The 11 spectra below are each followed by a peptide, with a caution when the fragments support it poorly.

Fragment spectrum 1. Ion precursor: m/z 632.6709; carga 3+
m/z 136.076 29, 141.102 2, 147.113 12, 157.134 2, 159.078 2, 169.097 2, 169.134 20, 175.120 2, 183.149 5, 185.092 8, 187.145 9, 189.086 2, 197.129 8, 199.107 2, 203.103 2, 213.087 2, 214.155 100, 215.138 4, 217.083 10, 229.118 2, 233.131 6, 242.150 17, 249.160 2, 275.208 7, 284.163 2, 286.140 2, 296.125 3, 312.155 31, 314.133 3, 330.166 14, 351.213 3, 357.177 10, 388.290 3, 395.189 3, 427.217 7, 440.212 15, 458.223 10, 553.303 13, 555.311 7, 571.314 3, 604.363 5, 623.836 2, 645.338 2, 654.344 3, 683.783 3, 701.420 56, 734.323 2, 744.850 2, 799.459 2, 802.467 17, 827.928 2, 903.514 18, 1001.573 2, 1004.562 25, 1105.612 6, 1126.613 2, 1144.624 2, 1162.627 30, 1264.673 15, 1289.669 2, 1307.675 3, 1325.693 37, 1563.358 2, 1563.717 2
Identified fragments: 136.076 (Imm-Y), 147.113 (y_1), 159.078 (int. GT), 185.092 (int. PS), 187.145 (int. TI-28), 189.086 (int. DT-28), 197.129 (int. TI-18), 199.107 (int. TP), 203.103 (int. TT), 214.155 (a_2), 215.138 (int. TI), 217.083 (int. DT), 229.118 (int. LD), 242.150 (b_2), 275.208 (y_2), 286.140 (int. TPS), 296.125 (int. PSE-18), 312.155 (int. LDT-18), 314.133 (int. PSE), 330.166 (int. LDT), 351.213 (y_6^2+), 357.177 (b_3), 388.290 (y_3), 427.217 (int. PSEL), 440.212 (b_4-18), 458.223 (b_4), 553.303 (y_10^2+), 555.311 (int. PSELK), 571.314 (b_5), 604.363 (y_5), 654.344 (y_12-18^2+), 701.420 (y_6), 802.467 (y_7), 827.928 (y_15^2+), 903.514 (y_8), 1004.562 (y_9), 1105.612 (y_10), 1144.624 (y_11-18), 1162.627 (y_11), 1307.675 (y_12-18), 1325.693 (y_12)
Peptide call: [+57.0215]-ALDTIYGTTTTPSELKK, moderate, 70%

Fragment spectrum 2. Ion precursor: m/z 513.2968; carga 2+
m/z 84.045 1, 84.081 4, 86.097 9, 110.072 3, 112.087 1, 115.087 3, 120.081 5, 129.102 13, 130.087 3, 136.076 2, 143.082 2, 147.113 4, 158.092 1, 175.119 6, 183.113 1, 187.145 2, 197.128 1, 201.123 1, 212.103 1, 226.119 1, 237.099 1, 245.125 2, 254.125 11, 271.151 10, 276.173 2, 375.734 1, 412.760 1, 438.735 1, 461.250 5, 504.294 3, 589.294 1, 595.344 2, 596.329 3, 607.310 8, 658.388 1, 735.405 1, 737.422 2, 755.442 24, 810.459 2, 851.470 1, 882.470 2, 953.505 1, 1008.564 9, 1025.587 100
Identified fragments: 86.097 (Imm-L/I), 112.087 (Imm-R-17), 158.092 (y_1-17), 175.119 (y_1), 245.125 (y_2-17), 254.125 (b_2-17), 271.151 (b_2), 504.294 (parent-18^2+), 658.388 (y_6), 755.442 (y_7), 851.470 (b_8), 1025.587 (parent)
Peptide call: NRPPVSLSR, moderate, 70%

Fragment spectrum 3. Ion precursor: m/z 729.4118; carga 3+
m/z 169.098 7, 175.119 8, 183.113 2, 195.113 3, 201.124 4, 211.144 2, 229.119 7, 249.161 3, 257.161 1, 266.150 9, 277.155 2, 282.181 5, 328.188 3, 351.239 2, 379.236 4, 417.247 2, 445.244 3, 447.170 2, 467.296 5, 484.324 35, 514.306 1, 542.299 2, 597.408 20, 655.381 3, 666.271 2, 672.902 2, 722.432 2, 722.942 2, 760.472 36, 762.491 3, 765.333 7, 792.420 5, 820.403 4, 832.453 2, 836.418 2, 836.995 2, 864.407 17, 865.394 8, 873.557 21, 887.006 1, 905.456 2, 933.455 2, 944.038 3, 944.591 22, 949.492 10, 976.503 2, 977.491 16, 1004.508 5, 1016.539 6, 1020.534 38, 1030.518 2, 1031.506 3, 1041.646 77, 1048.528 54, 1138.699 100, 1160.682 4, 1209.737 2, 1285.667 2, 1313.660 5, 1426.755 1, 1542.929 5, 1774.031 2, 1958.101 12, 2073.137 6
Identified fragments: 169.098 (int. AP), 175.119 (y_1), 195.113 (int. PP), 201.124 (a_2), 211.144 (int. LP), 229.119 (b_2), 249.161 (int. LY-28), 257.161 (y_2-17), 266.150 (int. APP), 277.155 (int. LY), 282.181 (int. IAP), 379.236 (int. IAPP), 445.244 (int. PALY), 467.296 (y_4-17), 484.324 (y_4), 542.299 (int. PPALY), 597.408 (y_5), 655.381 (int. PPALYL), 666.271 (b_6), 760.472 (y_6), 765.333 (b_7), 836.418 (a_8), 864.407 (b_8), 873.557 (y_7), 944.038 (y_17^2+), 944.591 (y_8), 949.492 (a_9), 977.491 (b_9), 1020.534 (a_10), 1030.518 (b_10-18), 1031.506 (b_10-17), 1041.646 (y_9), 1048.528 (b_10), 1138.699 (y_10), 1209.737 (y_11), 1285.667 (a_13), 1313.660 (b_13), 1426.755 (b_14), 1958.101 (y_18), 2073.137 (y_19)
Peptide call: LDANTEVVIAPPALYLPLVR plus a sodium ion in place of a proton (+21.982 Da), site not determined, strong, 90%

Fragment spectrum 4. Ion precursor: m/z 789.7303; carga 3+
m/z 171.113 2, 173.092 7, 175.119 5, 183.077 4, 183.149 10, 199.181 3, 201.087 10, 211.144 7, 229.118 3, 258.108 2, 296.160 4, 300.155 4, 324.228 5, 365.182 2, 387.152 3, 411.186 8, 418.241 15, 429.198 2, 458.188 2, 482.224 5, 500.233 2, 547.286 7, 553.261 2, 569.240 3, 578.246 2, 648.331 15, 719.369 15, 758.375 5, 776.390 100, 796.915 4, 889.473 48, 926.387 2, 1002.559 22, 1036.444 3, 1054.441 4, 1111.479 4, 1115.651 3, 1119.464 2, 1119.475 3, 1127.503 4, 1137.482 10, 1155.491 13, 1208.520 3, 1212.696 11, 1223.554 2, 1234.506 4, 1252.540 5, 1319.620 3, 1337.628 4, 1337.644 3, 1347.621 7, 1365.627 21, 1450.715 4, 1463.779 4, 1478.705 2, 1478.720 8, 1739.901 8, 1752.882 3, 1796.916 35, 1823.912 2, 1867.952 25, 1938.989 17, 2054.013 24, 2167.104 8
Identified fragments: 171.113 (int. LG), 173.092 (a_2), 175.119 (y_1), 183.077 (b_2-18), 183.149 (int. PI-28), 201.087 (b_2), 211.144 (int. PI), 229.118 (int. LD), 258.108 (int. DAA), 296.160 (b_3-18), 300.155 (int. ALD), 324.228 (int. PII), 411.186 (b_4-18), 418.241 (y_4), 429.198 (b_4), 482.224 (b_5-18), 500.233 (b_5), 547.286 (y_5), 553.261 (b_6-18), 648.331 (y_6), 719.369 (y_7), 758.375 (y_8-18), 776.390 (y_8), 796.915 (y_15^2+), 889.473 (y_9), 926.387 (b_9), 1002.559 (y_10), 1036.444 (b_10-18), 1054.441 (b_10), 1115.651 (y_11), 1127.503 (a_11), 1137.482 (b_11-18), 1155.491 (b_11), 1212.696 (y_12), 1252.540 (b_12), 1337.628 (a_13), 1347.621 (b_13-18), 1365.627 (b_13), 1450.715 (a_14), 1478.720 (b_14), 1739.901 (y_16), 1796.916 (y_17), 1867.952 (y_18), 1938.989 (y_19), 2054.013 (y_20), 2167.104 (y_21)
Peptide call: EALDAAGFEQTPIILGATEGSVR, carrying a sodium ion in place of a proton (+21.982 Da) at an undetermined site, strong, 90%

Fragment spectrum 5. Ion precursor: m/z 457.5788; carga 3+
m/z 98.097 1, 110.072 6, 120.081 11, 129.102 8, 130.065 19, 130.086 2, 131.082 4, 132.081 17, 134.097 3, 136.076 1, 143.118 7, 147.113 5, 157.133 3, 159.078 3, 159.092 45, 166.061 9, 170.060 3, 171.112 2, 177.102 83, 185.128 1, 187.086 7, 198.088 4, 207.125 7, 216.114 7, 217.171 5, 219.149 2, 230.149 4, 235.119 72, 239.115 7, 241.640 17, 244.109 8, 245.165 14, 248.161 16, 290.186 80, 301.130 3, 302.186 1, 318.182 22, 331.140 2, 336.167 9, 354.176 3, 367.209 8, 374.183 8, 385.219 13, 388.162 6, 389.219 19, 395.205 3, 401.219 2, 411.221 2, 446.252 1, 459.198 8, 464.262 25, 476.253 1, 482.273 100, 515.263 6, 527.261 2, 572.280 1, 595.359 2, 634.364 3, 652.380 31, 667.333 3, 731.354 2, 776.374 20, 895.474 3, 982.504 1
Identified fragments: 110.072 (Imm-H), 120.081 (Imm-F), 129.102 (y_1-18), 130.086 (y_1-17), 131.082 (int. AS-28), 143.118 (int. GI-28), 147.113 (y_1), 157.133 (int. IA-28), 159.078 (int. AS), 159.092 (Imm-W), 171.112 (int. GI), 177.102 (a_1), 185.128 (int. IA), 207.125 (int. PH-28), 216.114 (int. GW-28), 230.149 (y_2-18), 235.119 (int. PH), 239.115 (int. HT), 241.640 (y_4^2+), 244.109 (int. GW), 248.161 (y_2), 290.186 (a_2), 301.130 (int. GWG), 318.182 (b_2), 331.140 (int. SGW), 336.167 (int. PHT), 367.209 (y_3-18), 385.219 (y_3), 388.162 (int. SGWG), 389.219 (b_3), 411.221 (y_7-17^2+), 464.262 (y_4-18), 476.253 (b_4), 482.273 (y_4), 515.263 (b_5-18), 595.359 (y_5), 634.364 (y_6-18), 652.380 (y_6), 776.374 (b_7), 895.474 (y_8), 982.504 (y_9)
Peptide call: [+57.0215]-FIASGWGIPHTK, moderate, 75%

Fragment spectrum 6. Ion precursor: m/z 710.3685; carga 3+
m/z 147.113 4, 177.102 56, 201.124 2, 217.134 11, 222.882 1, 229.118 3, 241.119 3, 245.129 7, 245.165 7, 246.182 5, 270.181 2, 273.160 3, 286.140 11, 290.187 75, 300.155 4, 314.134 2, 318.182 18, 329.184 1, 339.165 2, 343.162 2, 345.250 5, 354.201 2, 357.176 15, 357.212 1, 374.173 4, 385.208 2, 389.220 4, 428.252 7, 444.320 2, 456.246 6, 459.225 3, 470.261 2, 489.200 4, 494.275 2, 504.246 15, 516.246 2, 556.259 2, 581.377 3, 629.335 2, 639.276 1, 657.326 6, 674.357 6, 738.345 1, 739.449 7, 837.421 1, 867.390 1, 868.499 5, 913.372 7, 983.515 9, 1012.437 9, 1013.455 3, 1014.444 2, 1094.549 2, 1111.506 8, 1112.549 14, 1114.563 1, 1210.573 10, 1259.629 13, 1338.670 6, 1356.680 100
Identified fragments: 147.113 (y_1), 177.102 (a_1), 201.124 (int. DL-28), 217.134 (int. PF-28), 229.118 (int. DL), 245.129 (int. PF), 246.182 (y_2), 270.181 (int. LGV), 286.140 (int. DLG), 290.187 (a_2), 300.155 (int. LAD), 318.182 (b_2), 345.250 (y_3), 357.176 (int. ADLG), 374.173 (int. PFE), 385.208 (int. DLGV), 389.220 (b_3), 444.320 (y_4), 489.200 (int. PFED), 504.246 (b_4), 581.377 (y_5), 674.357 (b_6), 739.449 (y_7), 868.499 (y_8), 983.515 (y_9), 1094.549 (y_10-18), 1112.549 (y_10), 1259.629 (y_11), 1338.670 (y_12-18), 1356.680 (y_12)
Peptide call: [+57.0215]-FLADLGVPFEDEGTHVVVK, moderate, 75%

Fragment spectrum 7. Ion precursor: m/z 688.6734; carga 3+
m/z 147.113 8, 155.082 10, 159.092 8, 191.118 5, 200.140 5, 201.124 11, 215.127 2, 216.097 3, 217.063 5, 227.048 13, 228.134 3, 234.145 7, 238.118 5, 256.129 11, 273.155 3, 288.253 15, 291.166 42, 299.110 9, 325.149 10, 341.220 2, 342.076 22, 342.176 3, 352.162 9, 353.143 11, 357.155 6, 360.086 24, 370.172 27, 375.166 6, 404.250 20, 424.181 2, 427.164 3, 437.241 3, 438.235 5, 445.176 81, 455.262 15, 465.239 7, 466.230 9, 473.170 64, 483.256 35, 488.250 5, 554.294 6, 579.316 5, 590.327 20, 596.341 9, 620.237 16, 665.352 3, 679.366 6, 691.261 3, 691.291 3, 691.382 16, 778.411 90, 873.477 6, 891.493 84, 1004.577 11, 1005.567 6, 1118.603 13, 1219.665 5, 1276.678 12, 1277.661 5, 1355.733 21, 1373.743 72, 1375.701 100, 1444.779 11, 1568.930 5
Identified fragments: 147.113 (y_1), 155.082 (int. PG), 159.092 (Imm-W), 200.140 (int. NI-28), 201.124 (int. LS), 216.097 (int. TN), 217.063 (a_2), 227.048 (b_2-18), 228.134 (int. NI), 234.145 (y_2), 238.118 (int. PGT-18), 256.129 (int. PGT), 273.155 (y_3-18), 291.166 (y_3), 341.220 (int. NIL), 342.076 (b_3-18), 357.155 (int. STW-18), 360.086 (b_3), 370.172 (int. PGTN), 375.166 (int. STW), 404.250 (y_4), 437.241 (y_8-18^2+), 445.176 (a_4), 473.170 (b_4), 483.256 (int. PGTNI), 488.250 (int. LSTW), 590.327 (y_5), 596.341 (int. PGTNIL), 620.237 (b_5), 691.382 (y_6), 778.411 (y_7), 873.477 (y_8-18), 891.493 (y_8), 1004.577 (y_9), 1219.665 (y_11), 1276.678 (y_12), 1355.733 (y_13-18), 1373.743 (y_13), 1444.779 (y_14)
Peptide call: C[+39.9949]TDIFAPGTNILSTWIGSK, moderate, 75%

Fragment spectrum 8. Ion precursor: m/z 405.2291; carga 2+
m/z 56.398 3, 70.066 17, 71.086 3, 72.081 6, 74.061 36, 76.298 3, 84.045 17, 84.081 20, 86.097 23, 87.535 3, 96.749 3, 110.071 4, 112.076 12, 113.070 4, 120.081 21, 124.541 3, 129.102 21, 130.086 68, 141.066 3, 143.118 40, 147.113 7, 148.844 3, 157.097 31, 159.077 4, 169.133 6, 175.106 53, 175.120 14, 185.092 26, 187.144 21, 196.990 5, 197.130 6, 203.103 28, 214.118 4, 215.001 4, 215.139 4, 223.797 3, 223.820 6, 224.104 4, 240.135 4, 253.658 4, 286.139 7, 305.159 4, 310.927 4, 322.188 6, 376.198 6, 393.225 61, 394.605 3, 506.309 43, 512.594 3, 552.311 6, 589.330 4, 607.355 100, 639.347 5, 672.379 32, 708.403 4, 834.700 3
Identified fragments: 74.061 (a_1), 86.097 (Imm-L/I), 120.081 (Imm-F), 175.106 (a_2), 175.120 (y_1), 185.092 (b_2-18), 187.144 (int. TL-28), 197.130 (int. TL-18), 203.103 (b_2), 215.139 (int. TL), 253.658 (y_4^2+), 286.139 (b_3-18), 305.159 (y_2-17), 322.188 (y_2), 376.198 (y_3-17), 393.225 (y_3), 506.309 (y_4), 607.355 (y_5), 708.403 (y_6)
Peptide call: TTTLAFR, very strong, 99%
Modifications: none
Elemental formula: C36H60N10O11
Calculated monoisotopic mass: 808.4443 Da
Intensity explained: 56%
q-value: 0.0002

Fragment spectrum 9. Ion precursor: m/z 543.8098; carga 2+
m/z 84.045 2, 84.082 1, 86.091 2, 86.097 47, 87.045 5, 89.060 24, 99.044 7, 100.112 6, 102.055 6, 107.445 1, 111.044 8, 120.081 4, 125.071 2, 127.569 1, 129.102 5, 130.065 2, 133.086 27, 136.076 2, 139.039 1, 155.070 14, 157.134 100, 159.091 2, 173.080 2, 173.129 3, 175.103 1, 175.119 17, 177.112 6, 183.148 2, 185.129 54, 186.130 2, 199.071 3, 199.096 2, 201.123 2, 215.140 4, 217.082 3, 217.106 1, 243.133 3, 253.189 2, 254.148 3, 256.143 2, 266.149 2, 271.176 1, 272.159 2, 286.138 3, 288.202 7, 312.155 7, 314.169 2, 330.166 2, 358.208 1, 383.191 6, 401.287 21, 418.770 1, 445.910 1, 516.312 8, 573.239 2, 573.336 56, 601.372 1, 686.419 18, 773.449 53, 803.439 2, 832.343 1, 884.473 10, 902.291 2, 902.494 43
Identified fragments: 84.045 (Imm-E-18), 86.097 (Imm-L/I), 102.055 (Imm-E), 157.134 (a_2), 173.129 (int. SL-28), 175.119 (y_1), 185.129 (b_2), 186.130 (b_2 M+1), 199.071 (int. ES-18), 201.123 (int. SL), 215.140 (int. LE-28), 217.082 (int. ES), 243.133 (int. LE), 271.176 (y_2-17), 286.138 (int. LGD), 288.202 (y_2), 312.155 (int. LES-18), 314.169 (b_3), 330.166 (int. LES), 383.191 (b_4-18), 401.287 (y_3), 516.312 (y_4), 573.336 (y_5), 686.419 (y_6), 773.449 (y_7), 902.494 (y_8)
Peptide call: ALESLGDLLR, very strong, 99%
Modifications: none
Elemental formula: C47H83N13O16
Calculated monoisotopic mass: 1085.6081 Da
Intensity explained: 74%
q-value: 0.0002

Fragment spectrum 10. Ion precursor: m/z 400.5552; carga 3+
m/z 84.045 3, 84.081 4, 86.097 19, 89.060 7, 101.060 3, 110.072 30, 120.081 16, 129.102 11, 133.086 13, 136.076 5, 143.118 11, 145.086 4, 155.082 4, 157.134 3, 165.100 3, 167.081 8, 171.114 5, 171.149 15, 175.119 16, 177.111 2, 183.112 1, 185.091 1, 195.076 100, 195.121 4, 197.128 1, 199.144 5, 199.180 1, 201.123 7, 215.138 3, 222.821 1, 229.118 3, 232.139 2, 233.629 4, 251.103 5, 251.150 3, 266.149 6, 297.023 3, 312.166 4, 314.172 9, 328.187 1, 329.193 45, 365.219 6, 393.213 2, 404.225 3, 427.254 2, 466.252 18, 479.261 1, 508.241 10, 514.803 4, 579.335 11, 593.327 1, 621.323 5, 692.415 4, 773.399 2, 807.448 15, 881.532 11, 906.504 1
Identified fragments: 84.045 (Imm-Q-17), 86.097 (Imm-L/I), 110.072 (Imm-H), 120.081 (Imm-F), 165.100 (y_3^2+), 175.119 (y_1), 183.112 (b_2-18), 201.123 (b_2), 232.139 (y_2), 233.629 (y_4^2+), 312.166 (y_3-17), 329.193 (y_3), 466.252 (y_4), 579.335 (y_5)
Peptide call: SLFAAQLHPGR as its M+3 isotope, weak, 50% or SLFAAQ[+0.9840]LHPGR as its M+2 isotope, weak, 40%

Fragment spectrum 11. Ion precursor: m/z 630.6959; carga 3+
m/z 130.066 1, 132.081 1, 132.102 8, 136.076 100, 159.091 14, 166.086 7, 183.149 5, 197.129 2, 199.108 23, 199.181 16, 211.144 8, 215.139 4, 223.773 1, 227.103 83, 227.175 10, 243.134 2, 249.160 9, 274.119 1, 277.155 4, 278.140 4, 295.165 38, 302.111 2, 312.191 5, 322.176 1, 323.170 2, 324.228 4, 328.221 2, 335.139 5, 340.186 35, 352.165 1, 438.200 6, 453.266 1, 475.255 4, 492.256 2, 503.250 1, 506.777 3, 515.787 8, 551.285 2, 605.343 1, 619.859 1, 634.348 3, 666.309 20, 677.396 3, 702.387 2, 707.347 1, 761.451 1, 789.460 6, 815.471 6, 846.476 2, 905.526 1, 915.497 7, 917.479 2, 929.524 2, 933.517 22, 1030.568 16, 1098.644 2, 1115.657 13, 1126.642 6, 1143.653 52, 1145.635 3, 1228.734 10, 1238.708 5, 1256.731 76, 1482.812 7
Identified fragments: 132.102 (y_1), 136.076 (Imm-Y), 183.149 (int. PL-28), 197.129 (int. LT-18), 199.108 (int. PE-28), 199.181 (a_2), 211.144 (int. PL), 215.139 (int. LT), 227.103 (int. PE), 227.175 (b_2), 243.134 (int. EL), 277.155 (y_2-18), 295.165 (y_2), 322.176 (int. LPE-18), 324.228 (int. PLL), 328.221 (b_3), 340.186 (int. LPE), 492.256 (int. PLHGS), 503.250 (int. PELY), 506.777 (b_10-18^2+), 515.787 (b_10^2+), 619.859 (b_12-18^2+), 634.348 (y_5), 677.396 (b_13^2+), 789.460 (b_7), 846.476 (b_8), 915.497 (b_9-18), 933.517 (b_9), 1030.568 (b_10), 1115.657 (a_11), 1143.653 (b_11), 1228.734 (a_12), 1238.708 (b_12-18), 1256.731 (b_12), 1482.812 (b_14)
Peptide call: LLTNPLHGSPLLPELYL, very strong, 99%
Modifications: none
Elemental formula: C90H144N20O24
Calculated monoisotopic mass: 1889.0662 Da
Intensity explained: 84%
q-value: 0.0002

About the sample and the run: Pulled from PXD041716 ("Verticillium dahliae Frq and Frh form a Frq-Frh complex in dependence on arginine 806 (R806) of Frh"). Organism of origin: Verticillium dahliae JR2. The study tests whether the clock proteins Frq and Frh of the plant pathogenic fungus Verticillium dahliae form a complex, and whether this depends on arginine 806 of Frh. GFP pull-downs from strains expressing Frh-GFP or Frh(R806H)-GFP were compared with a wild-type control carrying free GFP, in three biological replicates. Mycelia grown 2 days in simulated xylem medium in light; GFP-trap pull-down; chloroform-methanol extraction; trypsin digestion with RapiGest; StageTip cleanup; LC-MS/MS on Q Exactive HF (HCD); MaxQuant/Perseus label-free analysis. Digestion enzyme: trypsin. The instrument in this experiment was Q Exactive HF. Peaks come from MaxQuant's processed lists, in which most multiply charged fragments are given as 1+.